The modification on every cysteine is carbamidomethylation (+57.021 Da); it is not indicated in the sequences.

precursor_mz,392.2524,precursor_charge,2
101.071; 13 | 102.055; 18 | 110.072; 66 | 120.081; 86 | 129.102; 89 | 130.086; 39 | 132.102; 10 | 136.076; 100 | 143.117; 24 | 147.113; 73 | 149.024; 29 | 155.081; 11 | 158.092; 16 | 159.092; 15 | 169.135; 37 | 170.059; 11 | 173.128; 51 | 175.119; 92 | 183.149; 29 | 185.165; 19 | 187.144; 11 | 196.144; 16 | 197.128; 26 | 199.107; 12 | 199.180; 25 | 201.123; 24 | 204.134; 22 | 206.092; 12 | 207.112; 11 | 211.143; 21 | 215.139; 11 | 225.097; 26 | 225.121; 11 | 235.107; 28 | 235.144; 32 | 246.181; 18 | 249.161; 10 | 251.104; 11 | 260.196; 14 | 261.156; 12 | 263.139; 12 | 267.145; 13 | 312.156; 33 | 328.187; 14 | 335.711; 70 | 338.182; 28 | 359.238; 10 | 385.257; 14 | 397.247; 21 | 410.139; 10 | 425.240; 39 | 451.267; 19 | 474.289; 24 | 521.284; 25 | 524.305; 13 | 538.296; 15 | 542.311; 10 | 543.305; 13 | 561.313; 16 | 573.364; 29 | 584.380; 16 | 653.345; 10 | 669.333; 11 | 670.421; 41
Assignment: LPVDIVK
Reliability: 0.99
Modifications: none; Chemical formula: C37H66N8O10; Monoisotopic mass: 782.4902 Da; Explained intensity: 33%; Bonds covered: 6 of 6; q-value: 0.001; Source protein: Sensory box/GGDEF family protein (VC_0072, Q9KVR7); Protein positions: 684-690; Protein's organism: Vibrio cholerae; Precursor neutral mass: 782.490 Da
Annotation: 129.102 = y1-H2O, 147.113 = y1, 335.711 = y6++, 670.421 = y6, 130.086 = y1-NH3, 425.240 = b4, 312.156 = internal PVD, 573.364 = y5, 183.149 = a2, 474.289 = y4, 211.143 = b2, 397.247 = a4, 246.181 = y2, 328.187 = internal VDI, 524.305 = internal PVDIV

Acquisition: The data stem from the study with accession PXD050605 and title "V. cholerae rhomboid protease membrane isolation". The sample is from Vibrio cholerae O1 biovar El Tor str. N16961. Cells lysed by French Press, membranes pelleted by ultracentrifugation, SDS-PAGE gel cut into 10 bands, in-gel trypsin digestion, nanoLC-MS/MS on Orbitrap Fusion Lumos, data-dependent acquisition. Sample details: strain: N16961; material: membrane fraction; fraction: gel band 10. Protease for the digest: trypsin. Instrument: Orbitrap Fusion Lumos.